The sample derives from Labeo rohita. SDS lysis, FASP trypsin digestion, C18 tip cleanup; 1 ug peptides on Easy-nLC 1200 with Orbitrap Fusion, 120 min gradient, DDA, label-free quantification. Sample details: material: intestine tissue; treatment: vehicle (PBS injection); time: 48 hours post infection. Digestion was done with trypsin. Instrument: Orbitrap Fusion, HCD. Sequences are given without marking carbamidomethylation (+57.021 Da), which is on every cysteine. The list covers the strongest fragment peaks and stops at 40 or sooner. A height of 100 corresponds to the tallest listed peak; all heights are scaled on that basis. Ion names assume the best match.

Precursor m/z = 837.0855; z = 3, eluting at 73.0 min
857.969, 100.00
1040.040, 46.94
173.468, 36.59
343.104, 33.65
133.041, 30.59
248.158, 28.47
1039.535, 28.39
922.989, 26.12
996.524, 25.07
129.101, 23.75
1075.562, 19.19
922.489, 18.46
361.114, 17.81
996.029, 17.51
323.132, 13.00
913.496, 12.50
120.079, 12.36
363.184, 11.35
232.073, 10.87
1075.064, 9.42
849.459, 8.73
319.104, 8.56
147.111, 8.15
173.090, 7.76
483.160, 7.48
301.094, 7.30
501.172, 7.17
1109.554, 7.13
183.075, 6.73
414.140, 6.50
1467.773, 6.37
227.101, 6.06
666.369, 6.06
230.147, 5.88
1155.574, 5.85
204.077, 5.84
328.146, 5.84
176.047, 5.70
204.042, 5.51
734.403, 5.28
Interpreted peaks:
  147.11 y1
  248.16 y2
  363.18 y3
  857.97 y16^2+
  922.49 y17^2+
  996.03 y18^2+
  1039.54 y19^2+
  1075.06 y20^2+
  361.11 b3
  129.10 y1-H2O
  230.15 y2-H2O
  849.46 y16-NH3^2+
  183.08 b2-H2O
  343.10 b3-H2O
  414.14 b4-H2O
  501.17 b5-H2O
  173.09 a2
  204.08 AC-CO internal
  227.10 EP internal
  232.07 AC internal
  301.09 CAS-H2O internal
  319.10 CAS internal
  120.08 imm. F
  133.04 imm. C(cam)
  922.99 y17^2+ 13C
  996.52 y18^2+ 13C
  1040.04 y19^2+ 13C
  1075.56 y20^2+ 13C
Call: EACASFEPGSIQYRPVGIALDTK
ID confidence: good
Chemical formula: C110H173N29O36S
Calculated mass: 2508.2319 Da
Explained intensity: 82%
Bond coverage: 8 of 22
Species: Labeo rohita
Precursor neutral mass: 2508.235 Da